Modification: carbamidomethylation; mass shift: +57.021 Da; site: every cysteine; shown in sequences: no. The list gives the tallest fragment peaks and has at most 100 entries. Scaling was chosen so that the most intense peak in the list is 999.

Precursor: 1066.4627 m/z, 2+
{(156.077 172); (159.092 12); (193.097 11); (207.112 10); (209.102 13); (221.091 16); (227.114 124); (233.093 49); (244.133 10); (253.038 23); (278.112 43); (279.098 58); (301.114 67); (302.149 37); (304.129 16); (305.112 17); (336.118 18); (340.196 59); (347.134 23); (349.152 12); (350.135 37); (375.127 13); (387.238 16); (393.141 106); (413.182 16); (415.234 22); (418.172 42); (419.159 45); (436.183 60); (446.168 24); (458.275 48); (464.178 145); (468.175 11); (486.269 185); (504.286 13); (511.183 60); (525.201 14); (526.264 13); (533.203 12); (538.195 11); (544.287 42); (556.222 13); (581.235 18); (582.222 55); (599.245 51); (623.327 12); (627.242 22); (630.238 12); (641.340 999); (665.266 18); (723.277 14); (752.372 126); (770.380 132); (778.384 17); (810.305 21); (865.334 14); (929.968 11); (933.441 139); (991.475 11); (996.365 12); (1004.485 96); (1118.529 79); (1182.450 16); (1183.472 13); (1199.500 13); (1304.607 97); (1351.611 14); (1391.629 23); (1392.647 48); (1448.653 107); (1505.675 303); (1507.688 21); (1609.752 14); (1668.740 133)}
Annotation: y1 (156.077), imm W (159.092), internal GY-CO (193.097), y2-H2O (209.102), internal GY (221.091), y2 (227.114), b3 (278.112), internal YD (279.098), internal PGF (302.149), internal GYD (336.118), y3 (340.196), internal NAY (349.152), internal YDA (350.135), b4-H2O (375.127), b4 (393.141), internal PGFL (415.234), a5 (436.183), b5-H2O (446.168), b5 (464.178), internal PGFLA (486.269), y5 (544.287), a6 (599.245), b6 (627.242), y6 (641.340), b8-H2O (723.277), y7-H2O (752.372), y7 (770.380), b9-H2O (810.305), y8 (933.441), y9 (1004.485), y10 (1118.529), b12-NH3 (1182.450), y11 (1304.607), y12 (1391.629), y13 (1448.653), y14 (1505.675), y15 (1668.740)
First choice: GGYDAYGGSWNAYEPGFLAH - high
Modifications: none | Monoisotopic mass: 2130.9072 Da | Precursor mass error: +1.7 ppm | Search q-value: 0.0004 | Source protein: Eukaryotic translation initiation factor 3 subunit E (v1g163572, A7RWP6) | Protein's organism: Nematostella vectensis | Precursor neutral mass: 2130.911 Da

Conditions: Sample: Nematostella vectensis. Digestion enzyme: trypsin. Acquisition was done on Q Exactive. Where isotope peaks gave a fragment's charge, it was converted to its singly charged m/z.